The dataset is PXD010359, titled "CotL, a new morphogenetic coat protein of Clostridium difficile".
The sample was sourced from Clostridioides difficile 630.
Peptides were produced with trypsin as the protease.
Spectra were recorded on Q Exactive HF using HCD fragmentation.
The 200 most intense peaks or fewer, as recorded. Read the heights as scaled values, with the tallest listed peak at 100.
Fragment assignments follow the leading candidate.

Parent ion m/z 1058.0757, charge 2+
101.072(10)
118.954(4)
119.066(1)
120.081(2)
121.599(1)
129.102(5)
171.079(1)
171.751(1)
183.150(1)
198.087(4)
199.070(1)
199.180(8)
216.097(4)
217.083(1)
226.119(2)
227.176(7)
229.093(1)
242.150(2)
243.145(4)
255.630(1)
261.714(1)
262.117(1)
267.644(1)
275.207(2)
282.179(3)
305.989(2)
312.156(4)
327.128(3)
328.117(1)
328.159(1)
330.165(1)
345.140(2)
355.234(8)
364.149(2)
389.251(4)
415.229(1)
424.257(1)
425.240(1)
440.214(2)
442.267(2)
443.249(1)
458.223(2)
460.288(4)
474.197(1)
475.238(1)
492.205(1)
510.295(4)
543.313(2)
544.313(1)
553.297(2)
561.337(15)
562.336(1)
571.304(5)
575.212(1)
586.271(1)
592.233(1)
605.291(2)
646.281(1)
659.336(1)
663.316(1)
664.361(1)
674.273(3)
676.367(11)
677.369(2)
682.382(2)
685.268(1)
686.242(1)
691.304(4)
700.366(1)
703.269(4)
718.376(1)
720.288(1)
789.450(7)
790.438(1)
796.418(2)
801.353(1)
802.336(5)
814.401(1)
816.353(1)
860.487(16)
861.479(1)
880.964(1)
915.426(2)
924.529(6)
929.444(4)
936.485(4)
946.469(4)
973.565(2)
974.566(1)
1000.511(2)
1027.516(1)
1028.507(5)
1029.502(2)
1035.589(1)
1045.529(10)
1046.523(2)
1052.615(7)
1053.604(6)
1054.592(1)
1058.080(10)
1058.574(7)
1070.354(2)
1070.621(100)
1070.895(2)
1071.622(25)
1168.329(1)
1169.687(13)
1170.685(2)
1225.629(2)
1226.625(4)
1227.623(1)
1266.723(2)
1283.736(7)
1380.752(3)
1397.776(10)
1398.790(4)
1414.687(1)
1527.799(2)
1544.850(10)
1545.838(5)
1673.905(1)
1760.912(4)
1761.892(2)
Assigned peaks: 1070.621: y10 | 1071.622: y10 isotope | 860.487: y8 | 561.337: y5 | 1169.687: y11 | 676.367: y6 | 1058.080: prec^2 | 1397.776: y13 | 1544.850: y14 | 1045.529: b9 | 101.072: Imm-Q | 355.234: b3 | 199.180: a2 | 1283.736: y12 | 789.450: y7 | 1052.615: y10-H2O | 1058.574: prec^2 isotope | 227.176: b2 | 1053.604: y10-NH3 | 1028.507: b9-NH3 | 129.102: y1-H2O | 571.304: b5 | 1398.790: y13 isotope | 389.251: y3 | 1760.912: y16 | 216.097: internal QS | 946.469: b8 | 936.485: y17-NH3^2 | 243.145: internal NK | 460.288: y4 | 929.444: b8-NH3 | 312.156: internal LDT-H2O | 198.087: internal QS-H2O | 510.295: internal PIALD | 327.128: internal QSE-H2O | 282.179: internal PIA | 1380.752: y13-NH3 | 275.207: y2 | 345.140: internal QSE | 458.223: internal LQSE | 553.297: b5-H2O | 1046.523: b9 isotope | 1527.799: y14-NH3 | 442.267: b4 | 973.565: y9 | 543.313: a5 | 120.081: Imm-F | 242.150: internal LQ | 1170.685: y11 isotope | 1029.502: b9-NH3 isotope | 677.369: y6 isotope | 364.149: internal SEF | 1266.723: y12-NH3 | 1673.905: y15 | 1027.516: b9-H2O | 199.070: internal SE-H2O | 718.376: b6 | 425.240: b4-NH3 | 544.313: a5 isotope | 330.165: internal LDT | 814.401: b7-H2O | 659.336: y6-NH3 | 562.336: y5 isotope | 880.964: y16^2 | 229.093: internal NN | 328.159: internal NNV | 700.366: b6-H2O | 415.229: internal TANK | 217.083: internal SE | 974.566: y9 isotope | 262.117: internal FN | 424.257: b4-H2O
Likeliest peptide: LLQSEFNNVPIALDTANKK (high, 99%)
Modifications: none; Elemental formula: C94H155N25O30; Error: -0.2 ppm; Backbone bonds with an ion: 16 of 18; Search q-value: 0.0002; Taxon: Clostridioides difficile; Observed mass: 2114.137 Da; Order not fixed by the main ion series: none